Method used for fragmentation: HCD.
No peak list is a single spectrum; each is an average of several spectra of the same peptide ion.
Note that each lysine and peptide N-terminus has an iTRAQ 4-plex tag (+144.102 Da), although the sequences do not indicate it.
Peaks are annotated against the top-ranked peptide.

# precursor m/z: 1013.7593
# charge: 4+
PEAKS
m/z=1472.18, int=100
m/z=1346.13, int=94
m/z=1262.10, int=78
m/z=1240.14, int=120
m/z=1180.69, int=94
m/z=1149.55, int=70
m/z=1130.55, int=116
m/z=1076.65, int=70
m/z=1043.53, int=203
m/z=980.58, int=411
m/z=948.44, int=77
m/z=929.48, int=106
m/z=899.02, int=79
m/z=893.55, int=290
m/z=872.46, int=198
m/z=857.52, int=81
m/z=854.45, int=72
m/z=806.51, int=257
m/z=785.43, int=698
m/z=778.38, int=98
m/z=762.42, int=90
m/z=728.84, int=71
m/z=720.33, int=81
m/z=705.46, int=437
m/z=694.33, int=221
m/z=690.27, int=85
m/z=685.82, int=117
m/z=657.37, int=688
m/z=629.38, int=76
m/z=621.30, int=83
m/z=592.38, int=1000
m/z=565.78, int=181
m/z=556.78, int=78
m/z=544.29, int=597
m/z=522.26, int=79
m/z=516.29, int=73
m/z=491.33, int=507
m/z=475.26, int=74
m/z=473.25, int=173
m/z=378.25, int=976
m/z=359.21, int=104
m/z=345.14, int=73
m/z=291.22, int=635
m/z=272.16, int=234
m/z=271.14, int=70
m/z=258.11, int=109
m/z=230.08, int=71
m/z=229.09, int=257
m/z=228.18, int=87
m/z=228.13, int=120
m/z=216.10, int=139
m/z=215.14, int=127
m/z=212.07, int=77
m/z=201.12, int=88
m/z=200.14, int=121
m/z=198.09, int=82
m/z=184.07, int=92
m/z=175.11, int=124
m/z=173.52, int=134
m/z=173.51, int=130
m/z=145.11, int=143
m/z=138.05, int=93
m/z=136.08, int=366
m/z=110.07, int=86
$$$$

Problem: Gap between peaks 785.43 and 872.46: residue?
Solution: The residue matching the gap of 87.03 is serine (S), residue mass 87.03.

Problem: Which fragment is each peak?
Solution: y1 at 291.22 | y2 at 378.25 | y3 at 491.33 | y4 at 592.38 | y5 at 705.46 | y6 at 806.51 | y7 at 893.55 | y8 at 980.58 | y10 at 1180.69 | y20(2+) at 1240.14 | b2 at 359.21 | b3 at 473.25 | b4 at 544.29 | b5 at 657.37 | b6 at 785.43 | b7 at 872.46 | b8 at 929.48 | b9 at 1043.53 | b10 at 1130.55 | b7-H2O at 854.45 | b23-H2O(2+) at 1346.13 | a4 at 516.29 | a5 at 629.38 | int(QS-H2O) at 198.09 | int(VT) at 201.12 | int(TL) at 215.14 | int(QS) at 216.10 | int(DN) at 230.08 | int(QE) at 258.11 | int(SQE) at 345.14 | int(DSK) at 475.26 | immonium Y at 136.08 | cleaved tag at 145.11

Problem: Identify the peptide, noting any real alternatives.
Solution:
1) VDNALQSGNSQESVTEQDSKDSTYSLSSTLTLSK (prob. 0.99)

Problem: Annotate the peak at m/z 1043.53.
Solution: You are looking at b9 at m/z 1043.53, which corresponds to the first 9 residues (VDNALQSGN), charge 1+.